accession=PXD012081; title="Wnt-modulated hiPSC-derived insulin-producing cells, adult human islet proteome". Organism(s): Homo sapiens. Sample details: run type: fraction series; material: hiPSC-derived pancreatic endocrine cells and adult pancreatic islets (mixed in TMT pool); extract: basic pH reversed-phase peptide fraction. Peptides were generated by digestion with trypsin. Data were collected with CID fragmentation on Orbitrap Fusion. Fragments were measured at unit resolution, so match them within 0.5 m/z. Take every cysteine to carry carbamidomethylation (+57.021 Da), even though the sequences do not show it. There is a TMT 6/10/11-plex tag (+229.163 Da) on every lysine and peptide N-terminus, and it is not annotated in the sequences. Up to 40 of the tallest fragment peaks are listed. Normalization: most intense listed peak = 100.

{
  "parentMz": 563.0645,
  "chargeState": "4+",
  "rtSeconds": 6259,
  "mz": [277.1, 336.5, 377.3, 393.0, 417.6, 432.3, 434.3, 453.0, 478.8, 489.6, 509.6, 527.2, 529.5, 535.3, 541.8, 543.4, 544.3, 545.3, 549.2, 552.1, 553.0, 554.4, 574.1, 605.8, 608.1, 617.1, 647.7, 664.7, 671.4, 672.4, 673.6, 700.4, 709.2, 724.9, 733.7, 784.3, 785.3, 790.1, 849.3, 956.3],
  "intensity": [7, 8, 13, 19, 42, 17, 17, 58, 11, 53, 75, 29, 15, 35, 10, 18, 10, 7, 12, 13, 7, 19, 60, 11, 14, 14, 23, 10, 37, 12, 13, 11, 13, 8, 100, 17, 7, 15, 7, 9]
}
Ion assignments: y_5++ 417.6 | y_6++ 453.0 | y_7++ 509.6 | y_8++ 574.1 | y_9++ 647.7 | y_9+++ 432.3 | y_11++ 733.7 | y_11+++ 489.6 | y_12++ 790.1 | y_12+++ 527.2 | b_3 543.4 | b_4 671.4 | b_4++ 336.5 | b_5 784.3 | b_9++ 617.1 | b_10++ 673.6 | b_11++ 709.2 | b_4 isotope 672.4 | b_5 isotope 785.3
Interpretation: ALEQLN[Deamidated]GFELAGRPM[Oxidation]K
Probability correct: 0.85
Could also be: ALEQLN[Deamidated]GFELAGRP[Oxidation]MK (confidence 0.10)
Localization is not certain.
Modified residues: deamidation on N6 and oxidation on M15 | Formula: C94[13C]8H167N23[15N]2O29S | Calculated monoisotopic mass: 2248.2291 Da | Precursor mass error: -0.1 ppm | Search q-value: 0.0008 | Protein match: RNA-binding protein 39 (RBM39, Q14498) | Location: 307-322 | Neutral mass: 2248.229 Da | Order not shown by the fragments: A1-E3, N6-G7, G12-K16